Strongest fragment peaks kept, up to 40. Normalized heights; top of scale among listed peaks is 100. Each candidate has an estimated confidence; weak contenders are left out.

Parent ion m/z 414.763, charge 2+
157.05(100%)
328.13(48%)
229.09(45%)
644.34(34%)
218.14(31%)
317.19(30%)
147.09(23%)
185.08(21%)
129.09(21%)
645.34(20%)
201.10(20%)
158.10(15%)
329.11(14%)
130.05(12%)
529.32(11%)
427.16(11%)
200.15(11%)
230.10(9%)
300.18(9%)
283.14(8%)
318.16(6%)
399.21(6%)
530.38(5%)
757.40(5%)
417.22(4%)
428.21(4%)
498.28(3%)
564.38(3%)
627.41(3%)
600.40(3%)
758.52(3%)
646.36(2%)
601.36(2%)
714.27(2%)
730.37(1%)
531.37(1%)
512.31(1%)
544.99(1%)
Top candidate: ALDLVVAK
Confidence in the match: very strong
Mods: none | Molecular formula: C38H69N9O11 | Monoisotopic mass: 827.5117 Da | Explained intensity: 62% | Neutral mass: 827.511 Da | Order not shown by the fragments: L4-V5
Matched peaks:
* 147.09 = y(1)+
* 218.14 = y(2)+
* 317.19 = y(3)+
* 529.32 = y(5)+
* 644.34 = y(6)+
* 757.40 = y(7)+
* 185.08 = b(2)+
* 129.09 = y(1)-H2O+
* 200.15 = y(2)-H2O+
* 201.10 = y(2)-NH3+
* 399.21 = y(4)-NH3+
* 627.41 = y(6)-NH3+
* 283.14 = b(3)-NH3+
* 157.05 = a(2)+
* 300.18 = b(3)+ or y(3)-NH3+
* 530.38 = y(5)+ M+1
* 758.52 = y(7)+ M+1

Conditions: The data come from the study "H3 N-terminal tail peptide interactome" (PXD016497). The sample was prepared from Xenopus laevis. Conditions of this sample: material: egg extract; extract: biotinylated H3.3 N-terminal tail peptide pull-down, streptavidin beads. Enzymatic digestion was performed using trypsin. Fragmentation: HCD; instrument: Orbitrap Fusion. The fragment scans are low resolution (about ±0.5 m/z).